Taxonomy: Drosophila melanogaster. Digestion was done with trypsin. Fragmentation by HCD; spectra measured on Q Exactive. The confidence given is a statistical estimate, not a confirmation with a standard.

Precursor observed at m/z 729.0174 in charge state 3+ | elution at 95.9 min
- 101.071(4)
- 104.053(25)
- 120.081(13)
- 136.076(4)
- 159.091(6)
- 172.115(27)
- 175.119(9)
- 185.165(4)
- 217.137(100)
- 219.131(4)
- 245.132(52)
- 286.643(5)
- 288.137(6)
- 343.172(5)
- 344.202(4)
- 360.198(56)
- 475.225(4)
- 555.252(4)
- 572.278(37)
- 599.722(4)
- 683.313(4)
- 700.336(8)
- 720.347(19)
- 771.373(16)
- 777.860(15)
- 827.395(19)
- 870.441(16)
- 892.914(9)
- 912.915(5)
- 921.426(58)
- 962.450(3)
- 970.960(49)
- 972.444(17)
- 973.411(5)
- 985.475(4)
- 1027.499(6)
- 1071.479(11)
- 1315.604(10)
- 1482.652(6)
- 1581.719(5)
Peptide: MLVGMVDTIFADVAQPDQGR + a sodium ion in place of a proton (+21.982 Da) (site open)
Reliability: 90%
Protein match: rRNA 2'-O-methyltransferase fibrillarin (Fib, Q9W1V3)
Protein's organism: Drosophila melanogaster
Observed mass: 2184.030 Da
Annotated peaks: 101.071 immonium Q; 104.053 immonium M; 120.081 immonium F; 175.119 y1; 217.137 a2; 245.132 b2; 286.643 y5^2+; 288.137 int(VGM); 343.172 y3-17; 344.202 b3; 360.198 y3; 475.225 y4; 555.252 y5-17; 572.278 y5; 683.313 y6-17; 700.336 y6; 771.373 y7; 777.860 y14^2+; 827.395 y15^2+; 870.441 y8; 892.914 y16^2+; 912.915 y17-17^2+; 921.426 y17^2+; 962.450 y18-17^2+; 970.960 y18^2+; 985.475 y9; 1027.499 y19^2+; 1315.604 b12